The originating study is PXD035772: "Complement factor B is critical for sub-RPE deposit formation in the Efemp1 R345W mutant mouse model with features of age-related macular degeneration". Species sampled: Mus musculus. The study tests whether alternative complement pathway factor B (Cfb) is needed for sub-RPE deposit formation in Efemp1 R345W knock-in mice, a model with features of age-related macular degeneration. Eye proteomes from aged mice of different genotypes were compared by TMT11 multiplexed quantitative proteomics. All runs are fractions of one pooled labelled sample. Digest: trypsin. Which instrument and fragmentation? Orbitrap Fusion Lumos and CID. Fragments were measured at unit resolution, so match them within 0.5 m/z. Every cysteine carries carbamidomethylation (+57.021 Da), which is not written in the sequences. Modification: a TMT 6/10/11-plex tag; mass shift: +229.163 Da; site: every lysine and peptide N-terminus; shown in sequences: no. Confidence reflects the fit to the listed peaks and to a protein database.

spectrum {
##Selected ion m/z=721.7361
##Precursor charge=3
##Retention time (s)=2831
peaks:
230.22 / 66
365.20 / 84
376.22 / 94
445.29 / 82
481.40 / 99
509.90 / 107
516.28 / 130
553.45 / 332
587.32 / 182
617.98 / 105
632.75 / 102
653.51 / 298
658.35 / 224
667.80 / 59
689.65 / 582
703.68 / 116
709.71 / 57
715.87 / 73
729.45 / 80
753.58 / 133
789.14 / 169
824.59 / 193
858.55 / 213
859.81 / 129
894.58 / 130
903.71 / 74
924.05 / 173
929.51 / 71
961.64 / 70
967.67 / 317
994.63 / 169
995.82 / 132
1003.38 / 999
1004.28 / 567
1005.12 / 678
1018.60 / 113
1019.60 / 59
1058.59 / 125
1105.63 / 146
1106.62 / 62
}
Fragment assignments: 553.45 -> y8^2; 653.51 -> y10^2; 658.35 -> b6; 858.55 -> b8; 824.59 -> y14^2; 587.32 -> b5; 924.05 -> y17^2; 789.14 -> y13^2; 1105.63 -> y8; 753.58 -> y12^2; 894.58 -> b17^2; 516.28 -> b4; 859.81 -> y15^2; 1058.59 -> b10; 1018.60 -> y7; 509.90 -> y7^2; 617.98 -> y9^2; 481.40 -> y6^2; 376.22 -> y1; 365.20 -> b7^2; 445.29 -> b3; 729.45 -> b7; 929.51 -> b9; 961.64 -> y6; 1106.62 -> y8 13C; 1019.60 -> y7 13C
Call: SGAAAAAEAESGGGGGKK
Conf.: confident
Could also be: none close
Precursor mass error: -1.6 ppm
Share of listed intensity explained: 47%
Bond coverage: 12 of 17
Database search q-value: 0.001
Taxon: Mus musculus
Observed mass: 2162.186 Da